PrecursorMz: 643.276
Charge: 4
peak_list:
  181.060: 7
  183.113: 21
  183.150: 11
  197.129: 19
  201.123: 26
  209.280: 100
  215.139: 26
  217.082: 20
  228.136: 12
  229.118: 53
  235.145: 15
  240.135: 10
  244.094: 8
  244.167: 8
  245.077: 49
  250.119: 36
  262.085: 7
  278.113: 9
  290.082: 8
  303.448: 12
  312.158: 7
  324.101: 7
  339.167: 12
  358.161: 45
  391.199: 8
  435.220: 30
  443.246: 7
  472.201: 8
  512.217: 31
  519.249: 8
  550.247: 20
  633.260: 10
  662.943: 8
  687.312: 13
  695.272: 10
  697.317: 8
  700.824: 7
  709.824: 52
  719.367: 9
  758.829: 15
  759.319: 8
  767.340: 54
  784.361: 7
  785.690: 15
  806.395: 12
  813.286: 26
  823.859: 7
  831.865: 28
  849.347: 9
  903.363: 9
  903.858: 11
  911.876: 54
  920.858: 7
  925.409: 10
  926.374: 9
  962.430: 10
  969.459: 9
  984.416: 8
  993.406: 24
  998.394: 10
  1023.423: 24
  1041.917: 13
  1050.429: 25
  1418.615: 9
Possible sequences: {"IDEINYC(+57.02)EN(+0.98)GQRENFHDSSNK": 0.98}
PTMs: carbamidomethylation on C7 and deamidation on N9
Theoretical neutral mass: 2569.0776 Da
Share of listed intensity explained: 56%
Explained peaks:
201.123 → a_2
217.082 → internal DE-CO
228.136 → internal IN
229.118 → b_2
244.094 → internal EN
245.077 → internal DE
250.119 → internal NY-CO
262.085 → internal C(+57.02)E-CO
278.113 → internal NY
290.082 → internal C(+57.02)E
324.101 → internal YC(+57.02)
358.161 → b_3
391.199 → internal INY
435.220 → y_4
472.201 → internal DEIN
550.247 → y_5
687.312 → y_6
700.824 → y_12-H2O++
709.824 → y_12++
758.829 → y_13-NH3++
759.319 → y_13-NH3++ isotope
767.340 → y_13++
831.865 → y_14++
903.363 → y_15-NH3++
903.858 → y_15-NH3++ isotope
911.876 → y_15++
993.406 → y_16++
1041.917 → y_17-NH3++
1050.429 → y_17++

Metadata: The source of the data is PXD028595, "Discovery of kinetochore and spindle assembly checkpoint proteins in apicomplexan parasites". Sample origin: Plasmodium berghei anka. Sample conditions: strain: ANKA; extract: immunoprecipitation (on-bead digest). The measurements were made on Q Exactive HF.